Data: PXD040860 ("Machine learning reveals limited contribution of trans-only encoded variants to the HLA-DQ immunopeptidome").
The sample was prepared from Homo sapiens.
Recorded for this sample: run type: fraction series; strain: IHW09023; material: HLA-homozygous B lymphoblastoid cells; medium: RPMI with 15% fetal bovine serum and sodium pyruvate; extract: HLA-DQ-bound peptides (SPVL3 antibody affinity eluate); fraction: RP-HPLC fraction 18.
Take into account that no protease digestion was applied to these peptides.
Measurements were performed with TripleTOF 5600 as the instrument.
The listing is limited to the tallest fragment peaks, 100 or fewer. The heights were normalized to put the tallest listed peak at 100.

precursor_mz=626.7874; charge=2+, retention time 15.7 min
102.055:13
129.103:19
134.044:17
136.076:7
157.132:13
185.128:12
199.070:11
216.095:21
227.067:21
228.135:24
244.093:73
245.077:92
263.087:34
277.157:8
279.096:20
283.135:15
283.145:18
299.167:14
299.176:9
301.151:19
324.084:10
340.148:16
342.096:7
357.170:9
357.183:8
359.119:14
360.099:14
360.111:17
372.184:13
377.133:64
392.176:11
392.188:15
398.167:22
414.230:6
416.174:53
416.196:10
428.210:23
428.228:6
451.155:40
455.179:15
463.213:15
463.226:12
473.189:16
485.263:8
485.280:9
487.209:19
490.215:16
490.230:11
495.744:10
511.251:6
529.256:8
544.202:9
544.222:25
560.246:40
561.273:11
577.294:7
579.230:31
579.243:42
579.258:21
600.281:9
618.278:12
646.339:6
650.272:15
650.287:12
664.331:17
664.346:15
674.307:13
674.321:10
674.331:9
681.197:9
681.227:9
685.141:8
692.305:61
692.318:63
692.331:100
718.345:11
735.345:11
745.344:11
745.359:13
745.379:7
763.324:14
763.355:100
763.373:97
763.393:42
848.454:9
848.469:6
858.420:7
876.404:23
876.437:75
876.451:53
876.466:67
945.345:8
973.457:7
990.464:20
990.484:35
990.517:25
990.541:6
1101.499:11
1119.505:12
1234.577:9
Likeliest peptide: DGKDYIALNED [moderate]; DGKDYLALNED [very weak]
Peak labels (top candidate):
| m/z | ion |
|---|---|
| 102.055 | imm E |
| 134.044 | y1+ |
| 136.076 | imm Y |
| 245.077 | y2-H2O+ |
| 263.087 | y2+ |
| 283.145 | b3-H2O+ |
| 299.167 | ALN internal |
| 301.151 | b3+ |
| 359.119 | y3-H2O+ |
| 360.099 | y3-NH3+ |
| 377.133 | y3+ |
| 392.176 | DYI internal |
| 398.167 | b4-H2O+ |
| 416.174 | b4+ |
| 428.210 | ALNE internal |
| 463.213 | DYIA internal |
| 473.189 | y4-NH3+ |
| 490.215 | y4+ |
| 495.744 | b9++ |
| 544.222 | y5-NH3+ |
| 561.273 | y5+ |
| 579.243 | b5+ |
| 618.278 | parent-NH3++ |
| 664.331 | a6+ |
| 674.321 | b6-H2O+ |
| 674.331 | y6+ |
| 692.331 | b6+ |
| 745.359 | b7-H2O+ |
| 763.355 | b7+ |
| 848.454 | a8+ |
| 858.420 | b8-H2O+ |
| 876.451 | b8+ |
| 973.457 | b9-NH3+ |
| 990.484 | b9+ |
| 1101.499 | b10-H2O+ |
| 1119.505 | b10+ |